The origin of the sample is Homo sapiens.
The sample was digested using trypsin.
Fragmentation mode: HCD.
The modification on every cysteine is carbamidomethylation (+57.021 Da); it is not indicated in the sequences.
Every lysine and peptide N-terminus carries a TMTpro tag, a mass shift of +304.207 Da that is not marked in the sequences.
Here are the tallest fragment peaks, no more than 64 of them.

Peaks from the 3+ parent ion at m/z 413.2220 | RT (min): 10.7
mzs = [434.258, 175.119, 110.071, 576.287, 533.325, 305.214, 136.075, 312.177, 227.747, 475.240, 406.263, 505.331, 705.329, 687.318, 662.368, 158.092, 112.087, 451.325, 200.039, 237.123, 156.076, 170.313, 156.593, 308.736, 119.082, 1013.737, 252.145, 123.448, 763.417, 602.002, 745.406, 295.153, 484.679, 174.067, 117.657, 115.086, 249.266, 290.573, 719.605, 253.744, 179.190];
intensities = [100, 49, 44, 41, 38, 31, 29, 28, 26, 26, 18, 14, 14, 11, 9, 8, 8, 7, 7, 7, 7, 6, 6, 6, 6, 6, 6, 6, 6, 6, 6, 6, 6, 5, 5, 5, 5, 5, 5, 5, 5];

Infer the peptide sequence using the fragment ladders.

A neutral mass of 1236.644 Da follows from the precursor at m/z 413.2220 with charge 3+.

Starting from water plus a proton (19.018), the y series reads from the C-terminus:
y1 175.119: +156.101 = R
y2 312.177: +137.058 = H
y3 475.240: +163.063 = Y
y4 576.287: +101.047 = T
y5 705.329: +129.042 = E
MH+ minus the last y ion: 532.32 = a gap that may be D + L/I, or E + V, after taking off the terminal +304.21 (this step gives no order)

From a start of one proton (1.007), the b ions read from the N-terminal end:
b1 434.258: +433.251 = E with the terminal +304.21
b2 533.325: +99.067 = V
b3 662.368: +129.043 = E
b4 763.417: +101.049 = T
(MH+ - H2O) less the final b ion: 456.22 = an open gap

The matched peptide is EVETYHR, calculated mass 1236.642 Da.

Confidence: 99%
Labelled peaks:
434.258,b1
175.119,y1
110.071,Imm-H
576.287,y4
533.325,b2
305.214,intact tag
136.075,Imm-Y
312.177,y2
475.240,y3
406.263,a1
505.331,a2
705.329,y5
687.318,y5-H2O
662.368,b3
158.092,y1-NH3
112.087,Imm-R-NH3
156.593,y2 2+
763.417,b4
745.406,b4-H2O
295.153,y2-NH3